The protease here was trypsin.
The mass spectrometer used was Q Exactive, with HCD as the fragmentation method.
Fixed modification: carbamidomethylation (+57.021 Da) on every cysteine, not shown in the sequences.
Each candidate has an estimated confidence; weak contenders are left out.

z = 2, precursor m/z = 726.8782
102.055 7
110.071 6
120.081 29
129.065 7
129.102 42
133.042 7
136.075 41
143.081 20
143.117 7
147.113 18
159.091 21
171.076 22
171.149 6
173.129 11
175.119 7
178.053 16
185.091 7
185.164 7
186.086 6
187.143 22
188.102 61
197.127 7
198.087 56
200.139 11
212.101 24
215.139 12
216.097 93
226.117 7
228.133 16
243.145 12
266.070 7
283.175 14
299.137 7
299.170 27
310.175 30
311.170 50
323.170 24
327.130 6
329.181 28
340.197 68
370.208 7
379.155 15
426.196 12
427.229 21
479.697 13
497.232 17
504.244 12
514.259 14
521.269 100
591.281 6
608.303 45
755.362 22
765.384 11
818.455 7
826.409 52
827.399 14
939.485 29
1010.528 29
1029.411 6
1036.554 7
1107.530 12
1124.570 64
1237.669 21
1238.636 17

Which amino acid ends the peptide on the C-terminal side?
Tyrosine, written Y.

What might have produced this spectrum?
1) NTINALAFSPNKY	confident

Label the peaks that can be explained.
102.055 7 ?
110.071 6 ?
120.081 29 imm. F
129.065 7 ?
129.102 42 ?
133.042 7 ?
136.075 41 imm. Y
143.081 20 ?
143.117 7 ?
147.113 18 ?
159.091 21 ?
171.076 22 ?
171.149 6 ?
173.129 11 ?
175.119 7 ?
178.053 16 ?
185.091 7 SP internal
185.164 7 ?
186.086 6 NA internal
187.143 22 TI-CO internal
188.102 61 a2
197.127 7 TI-H2O internal
198.087 56 b2-H2O
200.139 11 IN-CO internal
212.101 24 PN internal
215.139 12 TI internal
216.097 93 b2
226.117 7 ?
228.133 16 IN internal
243.145 12 NK internal
266.070 7 ?
283.175 14 ?
299.137 7 ?
299.170 27 INA internal
310.175 30 y2
311.170 50 b3-H2O
323.170 24 ?
327.130 6 ?
329.181 28 b3
340.197 68 PNK internal
370.208 7 NALA internal
379.155 15 ?
426.196 12 b4-NH3
427.229 21 SPNK internal
479.697 13 ?
497.232 17 b5-NH3
504.244 12 y4-NH3
514.259 14 b5
521.269 100 y4
591.281 6 y5-NH3
608.303 45 y5
755.362 22 y6
765.384 11 ?
818.455 7 ?
826.409 52 y7
827.399 14 ?
939.485 29 y8
1010.528 29 y9
1029.411 6 ?
1036.554 7 ?
1107.530 12 y10-NH3
1124.570 64 y10
1237.669 21 ?
1238.636 17 ?

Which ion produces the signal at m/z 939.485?
m/z: 939.485 | Ion: y8 | Description: the last 8 residues (LAFSPNKY), charge 1+

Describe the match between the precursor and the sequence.
Error in ppm: +0.7 (calculated m/z 726.8777).